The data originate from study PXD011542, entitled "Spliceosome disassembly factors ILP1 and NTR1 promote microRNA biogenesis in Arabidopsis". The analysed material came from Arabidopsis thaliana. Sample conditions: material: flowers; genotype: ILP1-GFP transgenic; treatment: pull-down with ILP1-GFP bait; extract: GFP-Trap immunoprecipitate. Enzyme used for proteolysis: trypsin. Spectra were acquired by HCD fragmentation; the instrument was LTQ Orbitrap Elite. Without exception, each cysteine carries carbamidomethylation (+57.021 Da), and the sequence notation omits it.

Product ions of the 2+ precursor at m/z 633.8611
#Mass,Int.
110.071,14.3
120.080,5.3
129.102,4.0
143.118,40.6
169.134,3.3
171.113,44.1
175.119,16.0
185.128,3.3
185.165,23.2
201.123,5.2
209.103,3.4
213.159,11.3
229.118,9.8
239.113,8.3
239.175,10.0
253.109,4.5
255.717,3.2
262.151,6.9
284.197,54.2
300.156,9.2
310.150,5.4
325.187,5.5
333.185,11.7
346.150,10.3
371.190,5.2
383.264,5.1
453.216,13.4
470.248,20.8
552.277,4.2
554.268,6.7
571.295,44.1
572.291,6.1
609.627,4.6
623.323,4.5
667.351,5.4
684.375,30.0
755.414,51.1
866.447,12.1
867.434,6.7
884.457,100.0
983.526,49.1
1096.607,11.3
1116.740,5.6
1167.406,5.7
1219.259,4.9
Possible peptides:
- GLLVEAITHASR (confidence 99%)
Modified residues: none; Precursor error: -1.2 ppm; Share of listed intensity explained: 88%; Measured neutral mass: 1265.708 Da; Residues whose order the peaks leave open: G1-L2
Fragment assignments: 175.12 [y1], 262.15 [y2], 333.19 [y3], 470.25 [y4], 571.30 [y5], 684.38 [y6], 755.41 [y7], 884.46 [y8], 983.53 [y9], 1096.61 [y10], 171.11 [b2], 284.20 [b3], 383.26 [b4], 453.22 [y4-NH3], 554.27 [y5-NH3], 667.35 [y6-NH3], 866.45 [y8-H2O], 867.43 [y8-NH3], 143.12 [a2], 185.13 [int(AI)], 185.17 [int(LV-CO)], 201.12 [int(VE-CO)], 209.10 [int(HA)], 213.16 [int(LV)], 229.12 [int(VE)], 239.11 [int(TH)], 300.16 [int(VEA)], 310.15 [int(THA)], 110.07 [imm. H]